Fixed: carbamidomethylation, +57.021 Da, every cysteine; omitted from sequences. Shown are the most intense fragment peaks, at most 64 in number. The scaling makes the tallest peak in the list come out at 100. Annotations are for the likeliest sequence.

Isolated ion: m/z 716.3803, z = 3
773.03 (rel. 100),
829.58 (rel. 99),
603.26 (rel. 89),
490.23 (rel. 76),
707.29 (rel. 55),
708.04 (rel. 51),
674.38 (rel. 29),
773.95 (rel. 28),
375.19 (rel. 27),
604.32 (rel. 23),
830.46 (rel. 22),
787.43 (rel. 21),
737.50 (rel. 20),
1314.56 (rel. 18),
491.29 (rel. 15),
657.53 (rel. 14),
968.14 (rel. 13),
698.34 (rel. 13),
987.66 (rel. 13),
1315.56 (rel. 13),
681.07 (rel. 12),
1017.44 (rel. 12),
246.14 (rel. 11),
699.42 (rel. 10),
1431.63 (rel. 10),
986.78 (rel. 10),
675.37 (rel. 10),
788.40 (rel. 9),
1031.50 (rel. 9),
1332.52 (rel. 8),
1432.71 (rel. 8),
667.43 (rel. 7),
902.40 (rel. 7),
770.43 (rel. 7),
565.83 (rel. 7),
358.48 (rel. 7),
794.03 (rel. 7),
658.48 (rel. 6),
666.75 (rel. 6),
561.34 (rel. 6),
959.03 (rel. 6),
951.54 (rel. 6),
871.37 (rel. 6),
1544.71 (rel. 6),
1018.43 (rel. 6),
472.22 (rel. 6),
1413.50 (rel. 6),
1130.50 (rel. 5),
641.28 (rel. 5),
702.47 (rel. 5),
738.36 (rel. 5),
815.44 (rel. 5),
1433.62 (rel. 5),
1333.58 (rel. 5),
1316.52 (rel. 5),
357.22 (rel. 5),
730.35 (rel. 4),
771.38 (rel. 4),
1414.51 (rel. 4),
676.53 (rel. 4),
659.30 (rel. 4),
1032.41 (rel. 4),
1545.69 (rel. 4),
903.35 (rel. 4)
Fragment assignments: {"y2+": 246.14, "y3-H2O+": 357.22, "y3+": 375.19, "y4+ or b4+": 490.23, "b5+": 561.34, "b10++": 565.83, "y5+": 603.26, "y5+ 13C": 604.32, "b12++": 666.75, "b6+": 674.38, "b6+ 13C": 675.37, "y12++": 681.07, "y6-H2O+": 698.34, "b13-H2O++": 707.29, "y13++": 737.50, "b7-NH3+": 770.43, "b7-NH3+ 13C": 771.38, "b14++": 773.03, "b7+": 787.43, "b7+ 13C": 788.40, "y14++": 794.03, "y7+": 815.44, "y15++ or b15++": 829.58, "b17++": 951.54, "y17-H2O++": 959.03, "y17++": 968.14, "b18++": 986.78, "y9+": 1017.44, "y9+ 13C": 1018.43, "b9+": 1031.50, "b9+ 13C": 1032.41, "b10+": 1130.50, "b12-H2O+": 1314.56, "b12-H2O+ 13C": 1315.56, "b12+": 1332.52, "b12+ 13C": 1333.58, "b13+": 1431.63, "b13+ 13C": 1432.71, "b14+": 1544.71, "b14+ 13C": 1545.69}
Assignment: VLNYAIIDEVDSVLIDEAR
Probability: 0.99
Competing matches: nothing close
Molecular formula: C95H155N23O33; Mass error: +1.5 ppm; Intensity explained: 76%; Source protein: Protein translocase subunit SecA (secA, A0ABT5UN56); Location: 199-217; Order not fixed by the main ion series: V1-L2, N3-A5, D8-E9, D11-S12, I15-D16

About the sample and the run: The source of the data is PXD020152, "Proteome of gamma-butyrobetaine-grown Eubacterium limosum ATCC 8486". The sample derives from Eubacterium limosum. Conditions of this sample: strain: ATCC 8486; genome: CP019962.1; material: cells; treatment: gamma-butyrobetaine as growth substrate; dose: 50 mM; medium: defined anaerobic low salt medium. Protease used: trypsin. Tandem mass spectra were obtained on Orbitrap Fusion. Expect fragment mass errors of up to 0.5 m/z.